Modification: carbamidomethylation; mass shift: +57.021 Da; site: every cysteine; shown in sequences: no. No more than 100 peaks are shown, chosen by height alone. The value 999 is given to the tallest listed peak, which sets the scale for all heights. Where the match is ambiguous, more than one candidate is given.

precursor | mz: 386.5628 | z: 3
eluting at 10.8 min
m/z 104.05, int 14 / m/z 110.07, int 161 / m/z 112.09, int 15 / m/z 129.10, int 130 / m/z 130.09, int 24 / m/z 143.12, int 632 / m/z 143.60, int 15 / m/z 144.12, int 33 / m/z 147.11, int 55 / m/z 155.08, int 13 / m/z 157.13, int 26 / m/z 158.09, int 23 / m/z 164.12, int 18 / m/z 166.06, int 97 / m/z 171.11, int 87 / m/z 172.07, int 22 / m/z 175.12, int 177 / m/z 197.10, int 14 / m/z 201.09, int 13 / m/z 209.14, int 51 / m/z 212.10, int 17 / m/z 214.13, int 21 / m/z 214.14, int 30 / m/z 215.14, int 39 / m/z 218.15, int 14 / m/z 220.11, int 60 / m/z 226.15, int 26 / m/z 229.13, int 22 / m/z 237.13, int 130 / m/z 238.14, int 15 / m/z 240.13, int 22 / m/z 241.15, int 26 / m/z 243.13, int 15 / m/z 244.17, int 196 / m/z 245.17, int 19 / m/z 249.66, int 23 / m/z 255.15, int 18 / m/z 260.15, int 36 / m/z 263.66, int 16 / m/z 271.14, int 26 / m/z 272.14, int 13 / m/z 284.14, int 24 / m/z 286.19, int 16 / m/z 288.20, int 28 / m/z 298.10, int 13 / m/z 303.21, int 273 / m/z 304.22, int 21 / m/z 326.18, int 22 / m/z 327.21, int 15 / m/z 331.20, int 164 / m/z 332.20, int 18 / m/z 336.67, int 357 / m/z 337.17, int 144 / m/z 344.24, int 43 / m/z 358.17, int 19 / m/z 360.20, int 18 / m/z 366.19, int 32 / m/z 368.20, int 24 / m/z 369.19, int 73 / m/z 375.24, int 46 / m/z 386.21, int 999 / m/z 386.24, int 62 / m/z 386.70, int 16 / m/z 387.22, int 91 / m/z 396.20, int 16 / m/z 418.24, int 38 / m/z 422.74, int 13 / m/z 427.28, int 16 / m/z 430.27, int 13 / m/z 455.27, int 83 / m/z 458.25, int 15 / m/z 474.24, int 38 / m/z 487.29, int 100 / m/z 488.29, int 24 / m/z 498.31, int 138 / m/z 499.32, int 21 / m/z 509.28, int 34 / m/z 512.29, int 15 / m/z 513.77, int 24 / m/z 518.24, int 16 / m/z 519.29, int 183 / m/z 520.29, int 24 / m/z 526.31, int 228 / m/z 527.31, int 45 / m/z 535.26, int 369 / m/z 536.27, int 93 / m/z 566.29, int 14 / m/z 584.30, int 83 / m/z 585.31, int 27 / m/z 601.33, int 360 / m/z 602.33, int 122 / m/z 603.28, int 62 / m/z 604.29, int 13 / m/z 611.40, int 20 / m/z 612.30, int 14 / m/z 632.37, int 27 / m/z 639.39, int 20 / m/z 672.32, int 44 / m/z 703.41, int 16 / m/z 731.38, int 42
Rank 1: GRLQAITDKR [high]
Modified residues: none; Formula: C48H88N18O15; Precursor error: -0.9 ppm; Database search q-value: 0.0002; Source protein: Palmdelphin (PALMD, Q9NP74); Protein's organism: Homo sapiens; Residues the ladder does not order: G1-R2
Peak assignments: 175.12 = y1; 303.21 = y2; 418.24 = y3; 519.29 = y4; 260.15 = y4^2; 632.37 = y5; 703.41 = y6; 214.13 = b2; 327.21 = b3; 455.27 = b4; 526.31 = b5; 263.66 = b5^2; 639.39 = b6; 158.09 = y1-NH3; 286.19 = y2-NH3; 143.60 = y2-NH3^2; 197.10 = b2-NH3; 509.28 = b5-NH3; 255.15 = b5-NH3^2; 427.28 = a4; 498.31 = a5; 611.40 = a6; 112.09 = imm(R-NH3); 304.22 = y2+i; 499.32 = a5+i; 520.29 = y4+i; 527.31 = b5+i

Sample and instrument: Sample: Homo sapiens. Sample details: material: right atrium biopsy; clinical group: mitral valve regurgitation; fraction: 8. Proteins were digested with trypsin. Recorded with HCD fragmentation (instrument: Q Exactive).